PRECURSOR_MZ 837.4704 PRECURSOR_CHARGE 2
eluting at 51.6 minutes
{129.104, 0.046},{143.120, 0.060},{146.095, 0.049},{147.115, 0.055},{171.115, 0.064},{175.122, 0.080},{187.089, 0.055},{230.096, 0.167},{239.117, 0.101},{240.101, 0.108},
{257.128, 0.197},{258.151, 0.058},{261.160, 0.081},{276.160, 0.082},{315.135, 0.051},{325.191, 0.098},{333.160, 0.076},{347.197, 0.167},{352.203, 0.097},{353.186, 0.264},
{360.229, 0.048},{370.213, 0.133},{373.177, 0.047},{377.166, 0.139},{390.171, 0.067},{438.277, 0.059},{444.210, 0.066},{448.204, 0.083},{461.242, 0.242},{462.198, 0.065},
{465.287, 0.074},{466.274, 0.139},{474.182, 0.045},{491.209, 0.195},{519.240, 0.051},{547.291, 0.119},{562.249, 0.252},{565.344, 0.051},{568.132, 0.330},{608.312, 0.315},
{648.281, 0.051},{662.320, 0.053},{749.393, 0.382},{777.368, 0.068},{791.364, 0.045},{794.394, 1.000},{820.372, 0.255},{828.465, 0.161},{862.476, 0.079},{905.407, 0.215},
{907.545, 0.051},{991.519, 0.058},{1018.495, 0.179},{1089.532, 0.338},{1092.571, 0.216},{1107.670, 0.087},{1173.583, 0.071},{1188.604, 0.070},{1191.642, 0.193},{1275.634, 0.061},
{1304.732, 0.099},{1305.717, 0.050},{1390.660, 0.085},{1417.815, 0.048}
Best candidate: QQIIVTEIPYEVNK, secure, 99%
Modified residues: none
Precursor error: +13.5 ppm
Matched intensity: 33%
Backbone bonds with an ion: 10 of 13
Protein: DNA topoisomerase 4 subunit A (parC, A0A1D2L5Y2)
Species: Brochothrix thermosphacta
Observed mass: 1672.926 Da
Stretches of unproven order: P9-E11
Annotation: 147.115 [y1]; 261.160 [y2]; 360.229 [y3]; 749.393 [y6]; 862.476 [y7]; 991.519 [y8]; 1092.571 [y9]; 1191.642 [y10]; 1304.732 [y11]; 1417.815 [y12]; 257.128 [b2]; 370.213 [b3]; 129.104 [y1-H2O]; 239.117 [b2-H2O]; 240.101 [b2-NH3]; 352.203 [b3-H2O]; 353.186 [b3-NH3]; 465.287 [b4-H2O]; 466.274 [b4-NH3]; 565.344 [b5-NH3]; 907.545 [b8-H2O]; 828.465 [precursor-H2O 2+]; 390.171 [PYE internal]
Further peaks fit a co-eluting peptide: GLIDSVALNEDGSIDR/2 at m/z 837.43, with 171.115 [b2]; 175.122 [y1]; 547.291 [y5]; 662.320 [y6]; 791.364 [y7]; 905.407 [y8]; 1018.495 [y9]; 1089.532 [y10]; 1188.604 [y11]; 1275.634 [y12]; 1390.660 [y13]

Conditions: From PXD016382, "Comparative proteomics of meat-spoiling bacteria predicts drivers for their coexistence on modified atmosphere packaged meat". The sample: material: bacterial cells; medium: meat simulation medium; time: exponential growth phase. The peptides result from digestion with trypsin. Acquired on Q Exactive HF-X with HCD.